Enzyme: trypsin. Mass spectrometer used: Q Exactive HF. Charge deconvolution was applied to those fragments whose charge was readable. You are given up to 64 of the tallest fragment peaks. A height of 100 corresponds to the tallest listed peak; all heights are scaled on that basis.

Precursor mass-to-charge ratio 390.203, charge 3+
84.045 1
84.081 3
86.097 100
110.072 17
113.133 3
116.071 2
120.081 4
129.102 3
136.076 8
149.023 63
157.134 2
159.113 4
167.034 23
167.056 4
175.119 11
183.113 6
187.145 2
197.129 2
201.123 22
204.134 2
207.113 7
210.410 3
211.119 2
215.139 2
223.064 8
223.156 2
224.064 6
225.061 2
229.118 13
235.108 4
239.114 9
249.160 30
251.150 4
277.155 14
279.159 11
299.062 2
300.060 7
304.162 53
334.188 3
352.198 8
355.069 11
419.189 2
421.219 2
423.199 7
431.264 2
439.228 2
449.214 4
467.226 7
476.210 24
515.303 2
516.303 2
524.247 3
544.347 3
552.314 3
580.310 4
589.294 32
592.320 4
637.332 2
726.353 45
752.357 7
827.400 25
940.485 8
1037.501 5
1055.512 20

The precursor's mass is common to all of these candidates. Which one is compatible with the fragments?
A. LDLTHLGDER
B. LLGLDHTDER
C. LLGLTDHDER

A; LDLTHLGDER. Match counts for b and y ions: 11 for A, 4 for B and 4 for C.

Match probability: 0.99
Fragment matches: y1 +R (175.12) | y2 +E (304.16) | y3 +D (419.19) | y4 +G (476.21) | y5 +L (589.29) | y6 +H (726.35) | y7 +T (827.40) | y8 +L (940.49) | y9 +D (1055.51) | b2 +LD (229.12) | b5 +LTH (580.31) | y9-H2O (1037.50) | a2 (201.12) | a5 (552.31) | int LT-CO (187.15) | int LT-H2O (197.13) | int TH-CO (211.12) | int LT (215.14) | int HL-CO (223.16) | int TH (239.11) | int HL (251.15) | int LTH-H2O (334.19) | int LTH (352.20) | int HLGD (423.20) | int DLTH (467.23) | immonium E-H2O (84.05) | immonium L/I (86.10) | immonium H (110.07)